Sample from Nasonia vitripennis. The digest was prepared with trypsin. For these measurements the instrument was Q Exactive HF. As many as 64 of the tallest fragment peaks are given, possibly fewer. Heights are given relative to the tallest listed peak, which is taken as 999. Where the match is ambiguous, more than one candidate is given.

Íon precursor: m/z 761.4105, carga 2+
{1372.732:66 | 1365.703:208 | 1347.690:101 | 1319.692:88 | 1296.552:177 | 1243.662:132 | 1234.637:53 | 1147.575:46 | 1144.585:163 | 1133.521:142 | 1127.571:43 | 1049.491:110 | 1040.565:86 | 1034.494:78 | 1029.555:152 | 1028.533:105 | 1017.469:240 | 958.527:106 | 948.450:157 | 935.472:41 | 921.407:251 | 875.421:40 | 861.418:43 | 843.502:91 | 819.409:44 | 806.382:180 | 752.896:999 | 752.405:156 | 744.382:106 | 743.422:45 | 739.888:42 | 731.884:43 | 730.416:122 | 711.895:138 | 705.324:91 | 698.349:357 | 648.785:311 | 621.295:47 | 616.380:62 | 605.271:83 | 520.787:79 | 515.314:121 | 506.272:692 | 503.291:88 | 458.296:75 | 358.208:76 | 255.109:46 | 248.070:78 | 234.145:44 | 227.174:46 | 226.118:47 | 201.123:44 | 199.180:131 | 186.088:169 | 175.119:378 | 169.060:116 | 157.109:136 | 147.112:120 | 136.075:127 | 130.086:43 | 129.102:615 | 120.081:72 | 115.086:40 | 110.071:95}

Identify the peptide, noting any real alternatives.
RQYSANVSQLSLR - 0.99

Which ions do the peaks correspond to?
* 136.075 = imm. Y
* 157.109 = y1-H2O
* 175.119 = y1
* 358.208 = y3-NH3
* 616.380 = y5
* 752.405 = prec-H2O++
* 752.896 = prec-NH3++
* 819.409 = b7
* 1017.469 = b9-NH3
* 1034.494 = b9
* 1147.575 = b10
* 1234.637 = b11
* 1347.690 = b12
* 1365.703 = y12

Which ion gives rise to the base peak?
You are looking at prec-NH3++ at m/z 752.896, which corresponds to the whole peptide after loss of ammonia.